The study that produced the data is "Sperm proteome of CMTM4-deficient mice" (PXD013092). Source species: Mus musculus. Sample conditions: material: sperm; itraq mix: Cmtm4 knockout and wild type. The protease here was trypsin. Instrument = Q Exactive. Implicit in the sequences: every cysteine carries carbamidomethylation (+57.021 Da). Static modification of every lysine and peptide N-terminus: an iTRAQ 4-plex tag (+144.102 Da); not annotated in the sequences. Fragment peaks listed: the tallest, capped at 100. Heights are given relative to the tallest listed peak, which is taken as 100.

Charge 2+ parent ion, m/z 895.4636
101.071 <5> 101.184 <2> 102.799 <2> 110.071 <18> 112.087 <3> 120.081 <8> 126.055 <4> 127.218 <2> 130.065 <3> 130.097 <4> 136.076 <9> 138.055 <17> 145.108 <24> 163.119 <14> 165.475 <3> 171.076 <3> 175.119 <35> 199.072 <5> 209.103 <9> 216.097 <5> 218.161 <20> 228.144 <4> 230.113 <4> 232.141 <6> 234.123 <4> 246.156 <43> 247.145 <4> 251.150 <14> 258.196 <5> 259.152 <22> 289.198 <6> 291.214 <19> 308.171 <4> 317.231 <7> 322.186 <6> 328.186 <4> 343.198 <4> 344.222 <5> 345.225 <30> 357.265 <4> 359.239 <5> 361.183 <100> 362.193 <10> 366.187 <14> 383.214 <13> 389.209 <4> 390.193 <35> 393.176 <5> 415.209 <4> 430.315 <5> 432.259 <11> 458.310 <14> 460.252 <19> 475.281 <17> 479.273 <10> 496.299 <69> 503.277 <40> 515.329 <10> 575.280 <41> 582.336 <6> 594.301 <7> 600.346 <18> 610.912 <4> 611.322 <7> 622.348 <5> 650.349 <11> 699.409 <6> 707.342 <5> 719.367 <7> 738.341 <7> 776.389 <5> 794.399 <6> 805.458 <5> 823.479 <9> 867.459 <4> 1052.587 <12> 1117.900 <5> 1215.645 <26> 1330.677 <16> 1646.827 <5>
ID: TDVN[Deamidated]YTQLVDLHAR - 99%
Modifications: deamidation on N4
Elemental formula: C75[13C]3H124N21[15N]O26
Monoisotopic mass: 1788.9128 Da
Backbone bonds with an ion: 10 of 13
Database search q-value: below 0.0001
Identified fragments: immonium Q at 101.071 | immonium H at 110.071 | immonium R-NH3 at 112.087 | immonium Y at 136.076 | whole tag at 145.108 | y(1) at 175.119 | internal HA at 209.103 | a(1) at 218.161 | y(2)-H2O at 228.144 | internal TQ at 230.113 | b(1) at 246.156 | internal LH at 251.150 | internal LHA at 322.186 | internal LVD at 328.186 | internal TQL at 343.198 | b(2) at 361.183 | y(3)-NH3 at 366.187 | y(3) at 383.214 | internal YTQ at 393.176 | a(3) at 432.259 | b(3) at 460.252 | y(4)-NH3 at 479.273 | y(4) at 496.299 | b(4) at 575.280 | y(5)-NH3 at 594.301 | y(5) at 611.322 | b(5) at 738.341 | y(7)-H2O at 805.458 | y(7) at 823.479 | y(9) at 1052.587 | y(10) at 1215.645 | y(11) at 1330.677